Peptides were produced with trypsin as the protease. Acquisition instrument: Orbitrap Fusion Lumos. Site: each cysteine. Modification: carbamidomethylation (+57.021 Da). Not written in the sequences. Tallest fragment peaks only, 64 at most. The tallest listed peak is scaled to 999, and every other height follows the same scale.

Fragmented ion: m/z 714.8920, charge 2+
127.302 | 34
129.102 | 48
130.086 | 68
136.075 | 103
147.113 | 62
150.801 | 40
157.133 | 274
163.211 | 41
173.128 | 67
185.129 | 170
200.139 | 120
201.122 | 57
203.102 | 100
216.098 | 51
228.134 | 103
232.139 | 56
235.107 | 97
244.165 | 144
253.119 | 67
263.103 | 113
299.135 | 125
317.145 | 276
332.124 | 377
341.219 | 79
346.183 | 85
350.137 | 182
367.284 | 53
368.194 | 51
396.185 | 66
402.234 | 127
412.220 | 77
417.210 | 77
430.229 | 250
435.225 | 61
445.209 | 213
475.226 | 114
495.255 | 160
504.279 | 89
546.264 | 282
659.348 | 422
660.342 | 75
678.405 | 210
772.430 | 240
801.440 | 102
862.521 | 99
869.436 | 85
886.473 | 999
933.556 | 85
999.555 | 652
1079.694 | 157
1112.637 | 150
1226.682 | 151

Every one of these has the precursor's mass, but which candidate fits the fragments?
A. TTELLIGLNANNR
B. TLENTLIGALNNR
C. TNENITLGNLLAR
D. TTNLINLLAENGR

D, i.e. TTNLINLLAENGR. The b and y ion matches total 2 for A, 0 for B, 1 for C and 13 for D.

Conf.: 99%
Annotation:
ion	m/z
int(LA-CO)	157.133
int(LA)	185.129
int(NL-CO)	200.139
b2	203.102
int(TN)	216.098
int(NL)	228.134
y2	232.139
b3-H2O	299.135
b3	317.145
int(NLI)	341.219
y3	346.183
a4	402.234
b4-H2O	412.220
b4	430.229
y8-NH3^2	435.225
y4	475.226
y5	546.264
y6	659.348
y7	772.430
y8	886.473
y9	999.555
y10	1112.637
y11	1226.682